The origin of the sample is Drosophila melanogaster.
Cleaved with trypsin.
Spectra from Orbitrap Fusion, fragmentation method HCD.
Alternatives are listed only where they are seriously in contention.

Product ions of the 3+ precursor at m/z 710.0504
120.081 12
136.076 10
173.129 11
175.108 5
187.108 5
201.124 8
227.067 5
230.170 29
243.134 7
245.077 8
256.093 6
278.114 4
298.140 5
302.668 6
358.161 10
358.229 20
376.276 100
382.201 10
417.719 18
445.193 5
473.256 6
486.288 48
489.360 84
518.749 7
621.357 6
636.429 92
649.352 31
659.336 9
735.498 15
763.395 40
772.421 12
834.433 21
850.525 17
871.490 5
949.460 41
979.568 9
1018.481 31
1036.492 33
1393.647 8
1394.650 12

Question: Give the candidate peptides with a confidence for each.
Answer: [TMT6plex]-QQYNADSLEDVFLK[TMT6plex]
Probability correct: 99%

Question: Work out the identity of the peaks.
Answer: 376.276: y1+, 489.360: y2+, 636.429: y3+, 735.498: y4+, 850.525: y5+, 979.568: y6+, 358.229: b1+, 486.288: b2+, 649.352: b3+, 763.395: b4+, 834.433: b5+, 949.460: b6+, 1036.492: b7+, 1393.647: b10+, 1018.481: b7-H2O+, 621.357: a3+, 173.129: internal-SL-CO, 201.124: internal-SL, 227.067: internal-ED-H2O, 243.134: internal-LE, 245.077: internal-ED, 278.114: internal-YN, 358.161: internal-LED, 445.193: internal-DSLE, 120.081: imm(F), 136.076: imm(Y), 230.170: tag ion, 1394.650: b10+ isotope

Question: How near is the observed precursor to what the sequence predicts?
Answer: Theoretical m/z 710.0491; mass error +1.9 ppm.

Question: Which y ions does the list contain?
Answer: y1, y2, y3, y4, y5 and y6.